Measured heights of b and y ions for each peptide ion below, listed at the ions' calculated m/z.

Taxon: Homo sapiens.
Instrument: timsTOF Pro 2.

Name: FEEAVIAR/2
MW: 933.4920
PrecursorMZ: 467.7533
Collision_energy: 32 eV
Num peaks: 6
359.240 100 y3
406.161 32 b3
458.309 31 y4
529.346 46 y5
658.388 79 y6
787.431 64 y7

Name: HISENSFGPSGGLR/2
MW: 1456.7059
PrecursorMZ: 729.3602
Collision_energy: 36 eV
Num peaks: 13
251.150 40 b2
402.246 47 y4
467.225 54 b4
586.331 49 y6
643.352 98 y7
790.421 23 y8
815.368 83 b7
872.390 43 b8
877.453 18 y9
991.496 22 y10
1120.538 39 y11
1207.570 100 y12
1320.654 28 y13

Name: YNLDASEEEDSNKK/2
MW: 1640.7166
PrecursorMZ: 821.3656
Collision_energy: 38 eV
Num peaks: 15
278.114 56 b2
391.198 60 b3
476.283 49 y4
506.225 54 b4
577.262 100 b5
591.310 55 y5
664.294 19 b6
720.352 93 y6
793.336 40 b7
849.395 71 y7
978.437 21 y8
1065.469 22 y9
1136.507 26 y10
1251.534 73 y11
1364.618 62 y12

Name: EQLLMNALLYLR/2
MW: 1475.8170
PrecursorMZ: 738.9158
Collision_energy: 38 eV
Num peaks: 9
258.108 73 b2
451.266 71 y3
564.350 39 y4
677.434 76 y5
748.472 77 y6
862.515 100 y7
993.555 66 y8
1106.639 11 y9
1219.723 79 y10

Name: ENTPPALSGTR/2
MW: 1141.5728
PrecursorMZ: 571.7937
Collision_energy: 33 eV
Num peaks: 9
333.188 60 y3
345.140 41 b3
420.220 82 y4
533.304 36 y5
539.246 65 b5
604.341 59 y6
701.394 100 y7
798.447 95 y8
899.495 63 y9

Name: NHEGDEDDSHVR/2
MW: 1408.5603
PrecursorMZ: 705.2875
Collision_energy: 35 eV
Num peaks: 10
252.109 41 b2
381.152 75 b3
411.246 95 y3
498.278 52 y4
553.200 100 b5
797.270 70 b7
857.375 11 y7
999.329 65 b9
1029.423 60 y9
1158.466 31 y10

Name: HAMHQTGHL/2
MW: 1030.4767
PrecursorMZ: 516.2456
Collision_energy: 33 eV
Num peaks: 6
269.161 100 y2
326.182 71 y3
427.230 51 y4
706.309 37 b6
823.388 29 y7
894.425 58 y8